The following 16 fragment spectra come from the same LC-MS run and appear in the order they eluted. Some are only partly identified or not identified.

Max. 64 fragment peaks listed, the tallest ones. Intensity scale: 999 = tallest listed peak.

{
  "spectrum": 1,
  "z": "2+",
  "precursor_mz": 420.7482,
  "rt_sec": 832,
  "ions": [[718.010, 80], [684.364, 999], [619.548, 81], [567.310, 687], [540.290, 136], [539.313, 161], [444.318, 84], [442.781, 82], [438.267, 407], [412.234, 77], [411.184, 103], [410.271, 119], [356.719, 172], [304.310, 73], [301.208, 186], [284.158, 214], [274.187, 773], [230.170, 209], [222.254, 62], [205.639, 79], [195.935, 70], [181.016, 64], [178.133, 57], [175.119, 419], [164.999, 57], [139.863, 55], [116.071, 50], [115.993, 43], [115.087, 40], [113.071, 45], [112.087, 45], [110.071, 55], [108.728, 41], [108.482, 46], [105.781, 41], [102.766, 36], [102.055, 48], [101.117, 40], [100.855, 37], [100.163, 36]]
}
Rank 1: no peptide assigned

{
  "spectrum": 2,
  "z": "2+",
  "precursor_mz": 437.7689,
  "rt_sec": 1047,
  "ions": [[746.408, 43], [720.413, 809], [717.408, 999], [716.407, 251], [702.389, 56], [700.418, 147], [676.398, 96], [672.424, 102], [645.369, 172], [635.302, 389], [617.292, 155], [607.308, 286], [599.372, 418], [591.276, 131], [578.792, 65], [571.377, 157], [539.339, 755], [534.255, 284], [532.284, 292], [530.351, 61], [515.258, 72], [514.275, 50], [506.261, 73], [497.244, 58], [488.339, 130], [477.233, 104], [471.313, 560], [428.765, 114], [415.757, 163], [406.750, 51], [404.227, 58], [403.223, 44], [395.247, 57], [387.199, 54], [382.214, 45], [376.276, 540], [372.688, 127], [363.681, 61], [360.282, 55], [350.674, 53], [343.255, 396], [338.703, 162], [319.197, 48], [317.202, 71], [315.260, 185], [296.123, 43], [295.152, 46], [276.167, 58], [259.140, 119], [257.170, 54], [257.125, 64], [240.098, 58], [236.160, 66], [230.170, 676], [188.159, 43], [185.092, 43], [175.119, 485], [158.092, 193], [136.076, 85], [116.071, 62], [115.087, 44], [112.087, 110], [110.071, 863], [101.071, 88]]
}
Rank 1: unassigned

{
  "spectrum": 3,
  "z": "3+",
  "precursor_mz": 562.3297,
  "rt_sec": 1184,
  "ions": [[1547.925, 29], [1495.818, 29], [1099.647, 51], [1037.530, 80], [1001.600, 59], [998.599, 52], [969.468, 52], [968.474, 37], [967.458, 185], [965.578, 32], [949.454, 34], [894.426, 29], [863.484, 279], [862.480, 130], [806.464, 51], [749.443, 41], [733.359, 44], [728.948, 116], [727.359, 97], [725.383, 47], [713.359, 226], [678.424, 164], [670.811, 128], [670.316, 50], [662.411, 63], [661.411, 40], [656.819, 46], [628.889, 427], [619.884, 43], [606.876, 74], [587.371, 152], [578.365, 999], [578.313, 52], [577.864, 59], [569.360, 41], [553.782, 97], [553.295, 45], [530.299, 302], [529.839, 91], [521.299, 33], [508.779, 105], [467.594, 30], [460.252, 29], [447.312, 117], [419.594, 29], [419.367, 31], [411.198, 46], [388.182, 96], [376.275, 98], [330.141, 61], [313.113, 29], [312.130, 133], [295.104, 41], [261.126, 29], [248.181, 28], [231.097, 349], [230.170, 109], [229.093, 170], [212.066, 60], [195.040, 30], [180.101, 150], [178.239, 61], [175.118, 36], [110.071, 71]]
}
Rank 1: unassigned

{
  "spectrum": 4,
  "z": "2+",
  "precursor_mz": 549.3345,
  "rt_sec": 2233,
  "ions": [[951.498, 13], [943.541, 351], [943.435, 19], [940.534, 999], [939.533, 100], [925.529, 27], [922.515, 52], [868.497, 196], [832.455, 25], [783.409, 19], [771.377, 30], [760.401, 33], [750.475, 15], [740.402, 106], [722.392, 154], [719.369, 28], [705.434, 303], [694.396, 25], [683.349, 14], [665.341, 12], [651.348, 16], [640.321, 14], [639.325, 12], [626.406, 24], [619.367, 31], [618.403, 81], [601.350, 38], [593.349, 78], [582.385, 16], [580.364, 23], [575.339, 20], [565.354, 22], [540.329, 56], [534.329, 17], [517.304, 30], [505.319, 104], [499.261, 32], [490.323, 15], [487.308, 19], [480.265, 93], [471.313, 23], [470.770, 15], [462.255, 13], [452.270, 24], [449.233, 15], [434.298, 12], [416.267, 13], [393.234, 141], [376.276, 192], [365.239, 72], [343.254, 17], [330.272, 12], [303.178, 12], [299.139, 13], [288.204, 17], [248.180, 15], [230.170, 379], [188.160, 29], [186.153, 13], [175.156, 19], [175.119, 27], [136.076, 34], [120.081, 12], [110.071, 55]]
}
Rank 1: unassigned

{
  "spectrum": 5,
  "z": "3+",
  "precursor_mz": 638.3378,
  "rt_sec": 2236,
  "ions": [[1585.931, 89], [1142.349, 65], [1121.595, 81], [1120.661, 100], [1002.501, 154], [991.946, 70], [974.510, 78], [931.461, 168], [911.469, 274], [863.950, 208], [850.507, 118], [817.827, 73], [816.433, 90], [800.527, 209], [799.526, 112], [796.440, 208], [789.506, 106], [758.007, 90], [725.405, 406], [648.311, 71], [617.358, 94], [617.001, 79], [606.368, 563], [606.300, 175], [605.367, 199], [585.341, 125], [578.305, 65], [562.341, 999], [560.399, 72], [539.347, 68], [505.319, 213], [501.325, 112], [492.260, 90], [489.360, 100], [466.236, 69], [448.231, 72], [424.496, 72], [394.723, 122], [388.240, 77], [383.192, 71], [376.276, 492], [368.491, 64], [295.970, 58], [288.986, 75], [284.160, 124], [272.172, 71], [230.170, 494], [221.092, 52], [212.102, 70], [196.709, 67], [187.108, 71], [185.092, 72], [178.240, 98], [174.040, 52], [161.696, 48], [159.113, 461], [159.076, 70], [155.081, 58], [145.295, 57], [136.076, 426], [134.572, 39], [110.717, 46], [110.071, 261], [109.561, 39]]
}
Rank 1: unknown

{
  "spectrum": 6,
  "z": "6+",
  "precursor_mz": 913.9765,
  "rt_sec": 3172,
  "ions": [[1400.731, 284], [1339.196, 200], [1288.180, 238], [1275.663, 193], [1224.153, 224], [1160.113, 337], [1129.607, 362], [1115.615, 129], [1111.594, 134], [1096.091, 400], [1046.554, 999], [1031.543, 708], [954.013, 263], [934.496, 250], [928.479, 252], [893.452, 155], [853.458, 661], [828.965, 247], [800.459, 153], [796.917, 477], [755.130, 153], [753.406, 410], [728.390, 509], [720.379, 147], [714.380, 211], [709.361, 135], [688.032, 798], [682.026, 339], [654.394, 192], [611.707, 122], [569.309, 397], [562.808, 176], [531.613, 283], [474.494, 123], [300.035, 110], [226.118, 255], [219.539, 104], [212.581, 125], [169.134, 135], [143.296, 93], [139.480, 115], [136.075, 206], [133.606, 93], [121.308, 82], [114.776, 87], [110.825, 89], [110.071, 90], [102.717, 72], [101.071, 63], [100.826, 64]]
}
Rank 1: no reliable match

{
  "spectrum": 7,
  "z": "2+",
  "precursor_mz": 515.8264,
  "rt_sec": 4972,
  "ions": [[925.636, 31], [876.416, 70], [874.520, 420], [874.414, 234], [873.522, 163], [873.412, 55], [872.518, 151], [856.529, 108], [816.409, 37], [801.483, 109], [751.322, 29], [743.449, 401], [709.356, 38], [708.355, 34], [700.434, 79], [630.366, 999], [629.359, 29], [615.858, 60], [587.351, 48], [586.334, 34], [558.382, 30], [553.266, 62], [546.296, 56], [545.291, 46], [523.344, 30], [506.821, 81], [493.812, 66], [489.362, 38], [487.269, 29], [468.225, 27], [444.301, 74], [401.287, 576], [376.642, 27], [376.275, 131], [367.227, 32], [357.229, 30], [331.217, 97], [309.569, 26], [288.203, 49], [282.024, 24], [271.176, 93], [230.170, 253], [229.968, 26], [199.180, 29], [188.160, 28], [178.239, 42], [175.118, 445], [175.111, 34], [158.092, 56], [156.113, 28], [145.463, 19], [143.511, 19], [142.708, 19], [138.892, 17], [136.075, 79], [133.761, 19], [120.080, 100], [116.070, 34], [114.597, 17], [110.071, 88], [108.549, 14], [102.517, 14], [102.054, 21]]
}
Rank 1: [+229.1629]-TIADIIR
Estimated confidence: toss-up, 45%
Peak assignments:
m/z 175.118: y1
m/z 288.203: y2
m/z 401.287: y3
m/z 587.351: y5
m/z 700.434: y6
m/z 331.217: b1
m/z 444.301: b2
m/z 630.366: b4
m/z 743.449: b5
m/z 856.529: b6
m/z 158.092: y1-NH3
m/z 271.176: y2-NH3
m/z 506.821: prec-H2O++
m/z 230.170: whole tag

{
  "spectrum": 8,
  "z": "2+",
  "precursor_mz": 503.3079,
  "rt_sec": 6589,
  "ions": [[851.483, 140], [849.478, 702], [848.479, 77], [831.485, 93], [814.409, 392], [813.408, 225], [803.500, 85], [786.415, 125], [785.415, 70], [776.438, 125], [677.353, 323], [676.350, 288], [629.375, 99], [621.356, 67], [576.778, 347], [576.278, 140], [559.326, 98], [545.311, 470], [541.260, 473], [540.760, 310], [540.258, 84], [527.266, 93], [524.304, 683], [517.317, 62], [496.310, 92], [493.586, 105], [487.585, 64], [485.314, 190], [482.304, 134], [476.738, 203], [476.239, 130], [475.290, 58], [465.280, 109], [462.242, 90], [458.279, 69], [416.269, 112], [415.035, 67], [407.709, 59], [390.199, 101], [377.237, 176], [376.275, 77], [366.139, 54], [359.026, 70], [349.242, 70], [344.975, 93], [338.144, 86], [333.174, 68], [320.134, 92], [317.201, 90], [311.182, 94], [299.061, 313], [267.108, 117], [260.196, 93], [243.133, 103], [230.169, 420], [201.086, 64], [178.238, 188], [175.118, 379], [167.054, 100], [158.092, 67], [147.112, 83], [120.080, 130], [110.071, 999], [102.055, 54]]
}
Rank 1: no reliable match

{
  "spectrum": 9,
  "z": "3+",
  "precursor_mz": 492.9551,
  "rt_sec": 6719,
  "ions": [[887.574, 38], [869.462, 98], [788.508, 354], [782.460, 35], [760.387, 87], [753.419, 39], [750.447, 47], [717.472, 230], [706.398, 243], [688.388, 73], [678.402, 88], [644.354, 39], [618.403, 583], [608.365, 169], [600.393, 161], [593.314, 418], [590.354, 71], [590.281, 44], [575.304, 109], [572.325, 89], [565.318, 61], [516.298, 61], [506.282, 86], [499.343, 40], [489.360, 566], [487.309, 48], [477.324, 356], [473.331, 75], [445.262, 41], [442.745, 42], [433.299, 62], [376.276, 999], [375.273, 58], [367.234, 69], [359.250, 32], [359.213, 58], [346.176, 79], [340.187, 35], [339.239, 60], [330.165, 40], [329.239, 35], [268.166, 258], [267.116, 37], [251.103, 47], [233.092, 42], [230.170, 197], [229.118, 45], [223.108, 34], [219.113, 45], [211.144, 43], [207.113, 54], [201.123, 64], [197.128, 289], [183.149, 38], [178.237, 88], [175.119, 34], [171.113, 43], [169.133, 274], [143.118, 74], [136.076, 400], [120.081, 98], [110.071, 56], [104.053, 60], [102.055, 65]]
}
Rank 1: [+229.1629]-C[+57.0215]EAVAVELK[+229.1629]
Estimated confidence: long shot, 25%
Other contenders: [+229.1629]-C[+57.0215]EAVVAELK[+229.1629] (long shot, 20%)
Peak assignments (first sequence):
m/z 376.276: y1
m/z 489.360: y2
m/z 618.403: y3
m/z 717.472: y4
m/z 788.508: y5
m/z 887.574: y6
m/z 590.281: b3
m/z 760.387: b5
m/z 359.250: y1-NH3
m/z 600.393: y3-H2O
m/z 102.055: immonium E
m/z 230.170: whole tag
Probably co-isolated: [+229.1629]-EFSIYMTK[+229.1629] [z=3] - y2 477.324, b2 506.282, b3 593.314, y3 608.365, b4 706.398, b5 869.462

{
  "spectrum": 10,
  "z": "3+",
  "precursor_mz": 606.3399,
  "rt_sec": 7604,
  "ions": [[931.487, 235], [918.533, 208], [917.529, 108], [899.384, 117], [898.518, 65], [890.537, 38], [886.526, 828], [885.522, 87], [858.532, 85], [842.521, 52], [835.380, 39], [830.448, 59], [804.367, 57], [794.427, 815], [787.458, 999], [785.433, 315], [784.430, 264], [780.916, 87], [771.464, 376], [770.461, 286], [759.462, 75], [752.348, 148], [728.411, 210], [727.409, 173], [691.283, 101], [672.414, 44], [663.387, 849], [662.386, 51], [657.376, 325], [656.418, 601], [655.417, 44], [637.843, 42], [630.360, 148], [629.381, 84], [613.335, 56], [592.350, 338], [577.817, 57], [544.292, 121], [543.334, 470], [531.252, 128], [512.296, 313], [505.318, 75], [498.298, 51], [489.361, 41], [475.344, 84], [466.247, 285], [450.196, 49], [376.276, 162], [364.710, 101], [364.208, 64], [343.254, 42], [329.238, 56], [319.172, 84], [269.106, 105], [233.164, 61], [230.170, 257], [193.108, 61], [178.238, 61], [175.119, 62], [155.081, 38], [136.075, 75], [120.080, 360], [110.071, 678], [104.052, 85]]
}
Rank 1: unidentified

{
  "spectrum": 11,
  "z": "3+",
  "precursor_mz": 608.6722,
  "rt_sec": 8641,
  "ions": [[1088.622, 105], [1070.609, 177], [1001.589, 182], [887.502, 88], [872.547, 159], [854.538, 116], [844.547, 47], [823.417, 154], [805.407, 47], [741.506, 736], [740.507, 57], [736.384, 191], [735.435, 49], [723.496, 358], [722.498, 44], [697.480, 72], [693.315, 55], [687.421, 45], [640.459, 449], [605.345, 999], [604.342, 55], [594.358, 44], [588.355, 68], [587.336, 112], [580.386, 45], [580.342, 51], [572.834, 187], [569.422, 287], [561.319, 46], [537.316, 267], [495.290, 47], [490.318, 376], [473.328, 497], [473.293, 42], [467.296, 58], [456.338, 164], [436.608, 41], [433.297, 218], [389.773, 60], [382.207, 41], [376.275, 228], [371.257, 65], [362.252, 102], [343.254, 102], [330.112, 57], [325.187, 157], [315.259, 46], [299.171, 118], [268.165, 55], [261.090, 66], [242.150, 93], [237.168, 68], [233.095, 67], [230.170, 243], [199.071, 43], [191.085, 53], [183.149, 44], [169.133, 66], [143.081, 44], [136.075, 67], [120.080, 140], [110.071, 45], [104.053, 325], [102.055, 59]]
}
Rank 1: not identified

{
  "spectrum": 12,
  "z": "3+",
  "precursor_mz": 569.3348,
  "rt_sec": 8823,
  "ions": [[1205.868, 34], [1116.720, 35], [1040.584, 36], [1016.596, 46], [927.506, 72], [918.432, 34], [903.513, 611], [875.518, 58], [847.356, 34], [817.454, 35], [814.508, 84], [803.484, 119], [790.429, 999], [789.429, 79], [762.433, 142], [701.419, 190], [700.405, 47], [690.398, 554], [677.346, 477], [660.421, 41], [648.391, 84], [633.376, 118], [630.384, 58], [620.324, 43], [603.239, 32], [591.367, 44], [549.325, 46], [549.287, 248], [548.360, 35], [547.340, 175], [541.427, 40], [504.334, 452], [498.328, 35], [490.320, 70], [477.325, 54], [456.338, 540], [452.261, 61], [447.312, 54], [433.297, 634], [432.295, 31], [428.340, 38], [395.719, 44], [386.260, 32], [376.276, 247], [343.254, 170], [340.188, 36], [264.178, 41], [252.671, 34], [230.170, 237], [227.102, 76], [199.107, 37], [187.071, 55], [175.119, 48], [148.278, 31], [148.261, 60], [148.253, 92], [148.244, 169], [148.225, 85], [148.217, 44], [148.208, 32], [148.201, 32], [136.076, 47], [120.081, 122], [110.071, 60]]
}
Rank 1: no reliable match

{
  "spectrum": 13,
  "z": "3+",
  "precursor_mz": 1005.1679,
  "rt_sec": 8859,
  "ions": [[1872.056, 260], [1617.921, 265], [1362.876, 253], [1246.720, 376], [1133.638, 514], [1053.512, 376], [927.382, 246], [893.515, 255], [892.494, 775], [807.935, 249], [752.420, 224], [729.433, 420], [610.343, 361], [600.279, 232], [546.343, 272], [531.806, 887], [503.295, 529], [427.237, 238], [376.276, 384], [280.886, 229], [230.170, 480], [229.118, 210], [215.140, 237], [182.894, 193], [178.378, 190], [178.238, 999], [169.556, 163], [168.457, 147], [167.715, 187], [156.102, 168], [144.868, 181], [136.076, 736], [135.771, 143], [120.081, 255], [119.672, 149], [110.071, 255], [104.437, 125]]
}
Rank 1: unidentified

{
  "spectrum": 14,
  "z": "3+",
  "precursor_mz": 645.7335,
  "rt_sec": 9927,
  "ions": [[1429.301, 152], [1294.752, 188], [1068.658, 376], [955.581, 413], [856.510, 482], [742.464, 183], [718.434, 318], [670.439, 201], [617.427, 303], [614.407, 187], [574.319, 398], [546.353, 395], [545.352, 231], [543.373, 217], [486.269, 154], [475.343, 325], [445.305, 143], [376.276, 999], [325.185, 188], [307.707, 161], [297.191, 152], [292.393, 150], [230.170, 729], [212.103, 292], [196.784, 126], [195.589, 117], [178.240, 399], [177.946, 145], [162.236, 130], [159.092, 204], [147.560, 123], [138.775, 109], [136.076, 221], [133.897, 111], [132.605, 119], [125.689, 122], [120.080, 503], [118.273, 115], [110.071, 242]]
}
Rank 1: none found

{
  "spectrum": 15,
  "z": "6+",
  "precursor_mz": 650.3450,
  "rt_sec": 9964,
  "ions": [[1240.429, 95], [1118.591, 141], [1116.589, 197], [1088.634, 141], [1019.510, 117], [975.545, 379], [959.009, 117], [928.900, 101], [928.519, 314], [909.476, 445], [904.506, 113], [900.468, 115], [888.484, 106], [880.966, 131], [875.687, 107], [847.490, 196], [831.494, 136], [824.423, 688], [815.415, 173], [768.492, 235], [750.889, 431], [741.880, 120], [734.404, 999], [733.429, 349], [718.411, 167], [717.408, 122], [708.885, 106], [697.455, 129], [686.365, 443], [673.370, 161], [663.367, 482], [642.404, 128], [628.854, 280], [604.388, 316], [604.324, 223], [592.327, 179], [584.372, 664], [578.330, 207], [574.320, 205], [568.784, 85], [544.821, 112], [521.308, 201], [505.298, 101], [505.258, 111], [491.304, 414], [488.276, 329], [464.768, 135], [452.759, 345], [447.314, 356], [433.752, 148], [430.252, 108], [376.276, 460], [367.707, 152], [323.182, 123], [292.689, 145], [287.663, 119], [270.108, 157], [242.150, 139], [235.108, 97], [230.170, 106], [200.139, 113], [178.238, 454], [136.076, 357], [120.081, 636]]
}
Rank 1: unidentified

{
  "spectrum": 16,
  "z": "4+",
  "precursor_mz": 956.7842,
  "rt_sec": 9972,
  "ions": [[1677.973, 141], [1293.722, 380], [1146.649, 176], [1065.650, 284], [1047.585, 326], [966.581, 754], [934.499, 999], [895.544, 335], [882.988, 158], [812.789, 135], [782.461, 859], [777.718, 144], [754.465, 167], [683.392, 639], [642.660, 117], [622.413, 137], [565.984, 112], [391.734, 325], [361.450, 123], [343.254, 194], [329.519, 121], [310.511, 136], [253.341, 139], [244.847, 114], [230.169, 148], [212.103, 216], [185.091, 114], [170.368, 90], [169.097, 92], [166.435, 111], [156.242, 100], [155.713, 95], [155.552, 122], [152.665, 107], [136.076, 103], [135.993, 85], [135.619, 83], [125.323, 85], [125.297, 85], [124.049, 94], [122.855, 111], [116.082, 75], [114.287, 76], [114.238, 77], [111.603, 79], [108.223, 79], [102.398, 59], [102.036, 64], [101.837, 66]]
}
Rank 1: no peptide assigned
Several fragments fit a peptide of similar m/z: [+229.1629]-LPENVIAVPNLSEAVQDADLLVFVIPHQFIHR [z=4] - b4 683.392, b5 782.461, b6 895.544, y7 934.499, b7 966.581, y8 1047.585, b8 1065.650, y9 1146.649, y10 1293.722

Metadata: The sample was obtained from Felis catus. Sample details: material: kidney medulla. The proteins were cleaved with trypsin. The spectra were recorded on Orbitrap Fusion Lumos.